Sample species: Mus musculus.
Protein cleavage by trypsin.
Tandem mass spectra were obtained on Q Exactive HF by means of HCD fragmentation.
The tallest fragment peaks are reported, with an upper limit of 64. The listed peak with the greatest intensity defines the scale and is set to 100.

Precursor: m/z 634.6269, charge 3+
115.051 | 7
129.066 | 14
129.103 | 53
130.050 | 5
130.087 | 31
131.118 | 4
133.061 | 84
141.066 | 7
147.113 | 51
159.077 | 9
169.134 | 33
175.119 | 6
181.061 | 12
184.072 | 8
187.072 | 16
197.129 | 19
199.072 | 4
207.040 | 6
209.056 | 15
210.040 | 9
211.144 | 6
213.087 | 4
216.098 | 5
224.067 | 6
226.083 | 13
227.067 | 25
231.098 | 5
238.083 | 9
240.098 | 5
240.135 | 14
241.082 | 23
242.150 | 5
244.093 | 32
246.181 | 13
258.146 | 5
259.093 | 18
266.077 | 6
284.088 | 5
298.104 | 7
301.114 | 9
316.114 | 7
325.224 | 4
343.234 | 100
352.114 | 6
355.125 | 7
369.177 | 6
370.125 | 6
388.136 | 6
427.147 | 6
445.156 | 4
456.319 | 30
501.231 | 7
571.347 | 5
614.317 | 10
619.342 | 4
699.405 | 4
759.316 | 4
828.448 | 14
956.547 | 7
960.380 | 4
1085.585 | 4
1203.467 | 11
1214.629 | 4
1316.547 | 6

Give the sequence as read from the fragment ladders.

The uncharged mass of the precursor at m/z 634.6269 (3+) is 1900.859 Da.

Reading the y ions from the C-terminus, with water plus a proton (19.018) as the start:
y1 147.113: +128.095 = K
y2 246.181: +99.068 = V
y3 343.234: +97.053 = P
y4 456.319: +113.085 = L/I
y5 571.347: +115.028 = D
y6 699.405: +128.058 = Q
y7 828.448: +129.043 = E
y8 956.547: +128.099 = K
y9 1085.585: +129.038 = E
y10 1214.629: +129.044 = E
Step from the final y ion to the whole peptide (MH+): 687.24 = a gap (residues unknown)

b series, reading in from the N-terminus, initial value a proton (1.007):
b2 244.093: +243.086 = a gap, perhaps D + Q, or E + N, or G + W
b3 301.114: +57.021 = G
b 1203.467: +902.353 = a gap (residues unknown)

The complement of y 1214.629 lies 387.13 from b 301.114: a gap (residues unknown)

Putting the steps together: [gap 243.086]G[gap 387.13]EEKEQDLPVK. This is not a full sequence. Mass does not tell L from I, so L stands for either.

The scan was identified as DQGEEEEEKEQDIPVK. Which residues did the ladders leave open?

DQ accounts for the 243.086 gap (calc. 243.086).
EEE accounts for the 387.13 gap (calc. 387.128).
Peptide mass: 1900.854 Da (calculated).

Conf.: 0.98
Fragment ions:
ion	m/z
y3	343.234
y1-H2O	129.103
y1	147.113
internal-PV-CO	169.134
b2	244.093
y1-NH3	130.087
y4	456.319
b2-NH3	227.067
internal-EE-H2O	241.082
internal-PV	197.129
internal-EE	259.093
internal-GE	187.072
y7	828.448
internal-EK-H2O	240.135
y2	246.181
b2-H2O	226.083
b10	1203.467
internal-GE-CO	159.077
b3	301.114
internal-GEE-H2O	298.104
internal-KEQD	501.231
internal-GEE	316.114
y8	956.547
internal-IP	211.144
internal-EEE	388.136
internal-EEE-H2O	370.125
internal-EE-CO	231.098
internal-EK	258.146
a2	216.098
y5	571.347
b3-NH3	284.088
y9	1085.585
y3-H2O	325.224
y6	699.405
internal-GEEE	445.156
y10	1214.629